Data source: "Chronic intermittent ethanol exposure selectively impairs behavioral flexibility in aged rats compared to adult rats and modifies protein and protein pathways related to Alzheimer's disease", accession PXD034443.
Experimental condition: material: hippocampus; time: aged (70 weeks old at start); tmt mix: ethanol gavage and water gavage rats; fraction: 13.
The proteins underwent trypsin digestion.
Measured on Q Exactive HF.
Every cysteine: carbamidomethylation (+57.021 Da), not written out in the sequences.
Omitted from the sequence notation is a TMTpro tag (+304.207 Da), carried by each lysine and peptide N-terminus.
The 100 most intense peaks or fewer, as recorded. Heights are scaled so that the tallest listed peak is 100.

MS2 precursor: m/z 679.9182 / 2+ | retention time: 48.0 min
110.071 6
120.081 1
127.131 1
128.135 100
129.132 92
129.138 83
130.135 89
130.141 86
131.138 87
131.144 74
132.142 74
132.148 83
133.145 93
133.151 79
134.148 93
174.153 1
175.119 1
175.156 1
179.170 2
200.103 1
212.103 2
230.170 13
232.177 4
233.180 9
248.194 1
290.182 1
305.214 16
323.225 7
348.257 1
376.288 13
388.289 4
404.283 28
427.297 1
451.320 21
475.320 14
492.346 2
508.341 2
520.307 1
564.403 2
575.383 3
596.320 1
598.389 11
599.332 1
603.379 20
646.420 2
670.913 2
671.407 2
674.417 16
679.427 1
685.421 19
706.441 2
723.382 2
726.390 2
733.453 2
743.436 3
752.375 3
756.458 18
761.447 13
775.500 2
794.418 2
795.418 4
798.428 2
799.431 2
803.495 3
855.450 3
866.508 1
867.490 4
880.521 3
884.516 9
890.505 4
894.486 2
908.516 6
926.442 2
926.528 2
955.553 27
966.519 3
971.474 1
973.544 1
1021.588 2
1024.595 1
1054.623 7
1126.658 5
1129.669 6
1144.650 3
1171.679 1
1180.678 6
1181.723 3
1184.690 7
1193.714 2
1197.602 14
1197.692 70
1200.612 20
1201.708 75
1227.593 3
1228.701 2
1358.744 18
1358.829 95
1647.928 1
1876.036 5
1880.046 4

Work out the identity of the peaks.
128.135 [reporter ion] | 1358.829 [p] | 134.148 [reporter ion] | 133.145 [reporter ion] | 129.132 [reporter ion] | 130.135 [reporter ion] | 131.138 [reporter ion] | 130.141 [reporter ion] | 132.148 [reporter ion] | 129.138 [reporter ion] | 133.151 [reporter ion] | 132.142 [reporter ion] | 131.144 [reporter ion] | 404.283 [b1] | 955.553 [y6] | 451.320 [y1] | 603.379 [b3] | 685.421 [y3] | 756.458 [y4] | 674.417 [b4] | 305.214 [tag ion] | 475.320 [b2] | 376.288 [a1] | 761.447 [b5] | 598.389 [y2] | 884.516 [y5] | 908.516 [b6] | 890.505 [b6-H2O] | 867.490 [y5-NH3] | 575.383 [a3] | 880.521 [a6] | 743.436 [b5-H2O] | 646.420 [a4] | 671.407 [p-NH3^2] | 733.453 [a5] | 670.913 [p-H2O^2] | 120.081 [F immonium] | 866.508 [y5-H2O] | 127.131 [reporter ion]

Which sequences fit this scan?
VAQASFK
Certainty: 99%

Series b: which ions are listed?
b1, b2, b3, b4, b5 and b6.

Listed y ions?
y1, y2, y3, y4, y5 and y6.

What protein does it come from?
3-hydroxy-3-methylglutaryl-CoA lyase, cytoplasmic (Hmgcll1, D4A5C3), residues 333 to 339.